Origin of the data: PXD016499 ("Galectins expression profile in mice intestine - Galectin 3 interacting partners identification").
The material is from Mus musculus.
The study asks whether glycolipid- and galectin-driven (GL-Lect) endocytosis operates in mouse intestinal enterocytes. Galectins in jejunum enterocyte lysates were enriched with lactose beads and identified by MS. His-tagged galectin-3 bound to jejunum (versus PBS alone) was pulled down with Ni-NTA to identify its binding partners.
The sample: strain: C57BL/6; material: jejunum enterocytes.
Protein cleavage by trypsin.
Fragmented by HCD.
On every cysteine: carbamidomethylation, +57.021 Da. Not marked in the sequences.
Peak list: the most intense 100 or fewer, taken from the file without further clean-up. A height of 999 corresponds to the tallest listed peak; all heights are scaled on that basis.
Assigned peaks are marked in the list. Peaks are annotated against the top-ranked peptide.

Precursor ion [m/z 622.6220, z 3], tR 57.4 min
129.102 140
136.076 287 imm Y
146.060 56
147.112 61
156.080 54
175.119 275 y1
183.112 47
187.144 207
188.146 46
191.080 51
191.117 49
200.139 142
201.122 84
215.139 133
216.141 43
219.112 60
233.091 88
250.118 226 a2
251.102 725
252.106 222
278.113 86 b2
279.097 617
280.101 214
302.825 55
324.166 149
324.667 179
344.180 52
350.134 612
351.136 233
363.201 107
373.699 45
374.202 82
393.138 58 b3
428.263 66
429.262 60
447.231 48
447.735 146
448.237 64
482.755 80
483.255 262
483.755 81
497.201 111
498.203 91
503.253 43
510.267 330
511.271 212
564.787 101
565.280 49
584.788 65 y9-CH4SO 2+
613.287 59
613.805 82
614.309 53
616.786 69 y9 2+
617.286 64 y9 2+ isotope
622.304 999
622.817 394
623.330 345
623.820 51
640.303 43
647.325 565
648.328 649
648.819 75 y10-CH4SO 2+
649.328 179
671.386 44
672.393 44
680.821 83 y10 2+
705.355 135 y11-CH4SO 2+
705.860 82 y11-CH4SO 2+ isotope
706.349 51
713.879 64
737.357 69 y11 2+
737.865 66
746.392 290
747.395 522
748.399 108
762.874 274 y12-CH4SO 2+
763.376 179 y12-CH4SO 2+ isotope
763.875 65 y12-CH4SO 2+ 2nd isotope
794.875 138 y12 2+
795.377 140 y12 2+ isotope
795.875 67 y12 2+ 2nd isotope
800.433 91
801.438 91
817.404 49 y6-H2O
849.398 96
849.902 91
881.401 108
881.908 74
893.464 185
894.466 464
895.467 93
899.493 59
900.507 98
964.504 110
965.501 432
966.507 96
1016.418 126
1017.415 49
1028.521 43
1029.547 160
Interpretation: NYDIQYFSM(+15.99)REIDR [probable]
Theoretical neutral mass: 1864.8414 Da | Bond coverage: 5 of 13 | Residues the ladder does not order: N1-Y2, Y6-D13
Probable second peptide in the scan: DYAFVHFTSR, 2+, precursor 621.80. Ions: 279.097 b2 | 350.134 b3 | 497.201 b4 | 510.267 y4 | 647.325 y5 | 746.392 y6 | 893.464 y7